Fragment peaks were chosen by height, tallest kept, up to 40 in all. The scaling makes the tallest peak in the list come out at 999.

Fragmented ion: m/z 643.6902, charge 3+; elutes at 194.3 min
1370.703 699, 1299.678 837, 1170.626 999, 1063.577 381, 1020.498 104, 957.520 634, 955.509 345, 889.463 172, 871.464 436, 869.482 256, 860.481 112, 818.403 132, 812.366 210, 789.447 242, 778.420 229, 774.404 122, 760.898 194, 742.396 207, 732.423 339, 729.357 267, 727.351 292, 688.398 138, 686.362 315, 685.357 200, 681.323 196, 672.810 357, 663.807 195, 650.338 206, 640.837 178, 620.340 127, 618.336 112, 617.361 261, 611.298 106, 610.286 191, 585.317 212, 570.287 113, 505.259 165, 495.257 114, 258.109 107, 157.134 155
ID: ILLPSNSALC[Carbamidomethyl]ATAAQLASK (90%)
PTMs: carbamidomethylation on C10
Chemical formula: C83H145N23O27S
Monoisotopic mass: 1928.0401 Da
Backbone bonds with an ion: 4 of 18
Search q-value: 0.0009
Ion assignments: y6 = 617.361, y7 = 688.398, y8 = 789.447, y9 = 860.481

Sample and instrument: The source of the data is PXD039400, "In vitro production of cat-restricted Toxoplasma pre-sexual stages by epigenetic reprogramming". Organisms in this study: Homo sapiens and Toxoplasma gondii RH. The digest was prepared with trypsin. Which instrument? Q Exactive HF.